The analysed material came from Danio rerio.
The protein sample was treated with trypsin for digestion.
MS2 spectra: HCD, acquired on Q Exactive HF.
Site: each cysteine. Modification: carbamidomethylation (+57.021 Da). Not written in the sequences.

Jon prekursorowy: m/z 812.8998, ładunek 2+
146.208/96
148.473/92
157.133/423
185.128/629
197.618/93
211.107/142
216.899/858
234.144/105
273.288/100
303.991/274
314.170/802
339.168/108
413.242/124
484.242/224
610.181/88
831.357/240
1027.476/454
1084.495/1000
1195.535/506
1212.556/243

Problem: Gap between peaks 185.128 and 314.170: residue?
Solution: The peaks are 129.042 apart, matching glutamate (E) with residue mass 129.043.

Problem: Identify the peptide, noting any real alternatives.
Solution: ALEVQGPVTDMSYSK
Confidence: 99%
Not ruled out: none

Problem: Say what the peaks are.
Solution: y2 234.144; y4 484.242; y7 831.357; y9 1027.476; y10 1084.495; y11 1212.556; b2 185.128; b3 314.170; b4 413.242; y11-NH3 1195.535; a2 157.133

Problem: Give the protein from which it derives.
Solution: WD repeat domain 1 (wdr1, Q7ZVQ3), residues 485 to 499.

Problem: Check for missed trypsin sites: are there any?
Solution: The peptide contains none.

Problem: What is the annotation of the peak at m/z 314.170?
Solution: Peak at m/z 314.170, assigned b3: the first 3 residues (ALE), charge 1+.